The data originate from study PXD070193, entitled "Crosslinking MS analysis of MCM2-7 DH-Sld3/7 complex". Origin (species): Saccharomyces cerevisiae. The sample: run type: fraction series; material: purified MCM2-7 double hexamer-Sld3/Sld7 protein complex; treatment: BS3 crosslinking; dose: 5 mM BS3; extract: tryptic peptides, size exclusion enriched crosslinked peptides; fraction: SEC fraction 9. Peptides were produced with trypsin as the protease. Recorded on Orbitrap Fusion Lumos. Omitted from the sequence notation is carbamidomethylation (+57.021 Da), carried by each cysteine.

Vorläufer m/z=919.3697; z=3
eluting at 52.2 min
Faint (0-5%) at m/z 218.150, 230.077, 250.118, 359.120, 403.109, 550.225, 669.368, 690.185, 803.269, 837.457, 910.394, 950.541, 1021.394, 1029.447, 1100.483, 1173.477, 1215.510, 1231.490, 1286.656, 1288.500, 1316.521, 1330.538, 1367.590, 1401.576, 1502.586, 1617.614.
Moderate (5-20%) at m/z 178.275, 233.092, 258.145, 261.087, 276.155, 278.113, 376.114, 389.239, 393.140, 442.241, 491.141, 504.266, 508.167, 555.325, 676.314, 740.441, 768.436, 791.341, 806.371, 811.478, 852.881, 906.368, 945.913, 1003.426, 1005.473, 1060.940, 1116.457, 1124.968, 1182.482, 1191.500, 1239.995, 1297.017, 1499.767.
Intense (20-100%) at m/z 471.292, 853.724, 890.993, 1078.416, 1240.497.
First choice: YNDDQDDADERDLLGDDDGDDLEK
Posterior probability: 99%
Mods: none | Chemical formula: C109H162N30O54 | Monoisotopic mass: 2755.0853 Da | Mass error: +0.7 ppm | Intensity explained: 50% | Backbone bonds with an ion: 18 of 23 | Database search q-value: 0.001 | Neutral mass: 2755.087 Da | Residues whose order the peaks leave open: E10-L13, G19-D20, E23-K24
Marked peaks: 1078.416 is y10 | 1240.497 is y22 2+ isotope | 676.314 is y6 | 278.113 is b2 | 852.881 is y15 2+ | 1060.940 is y19 2+ | 504.266 is y4 | 1239.995 is y22 2+ | 1003.426 is y18 2+ | 258.145 is y2-H2O | 791.341 is y7 | 1116.457 is y20-NH3 2+ | 945.913 is y17 2+ | 389.239 is y3 | 906.368 is y8 | 1191.500 is y11 | 276.155 is y2 | 1182.482 is y21 2+ | 261.087 is b2-NH3 | 393.140 is b3 | 508.167 is b4 | 376.114 is b3-NH3 | 1124.968 is y20 2+ | 1297.017 is y23 2+ | 491.141 is b4-NH3 | 230.077 is ND internal | 403.109 is GDDD internal | 1021.394 is y9 | 1288.500 is y23-NH3 2+ | 250.118 is a2 | 910.394 is y16 2+ | 1231.490 is y22-NH3 2+ | 359.120 is DDQ internal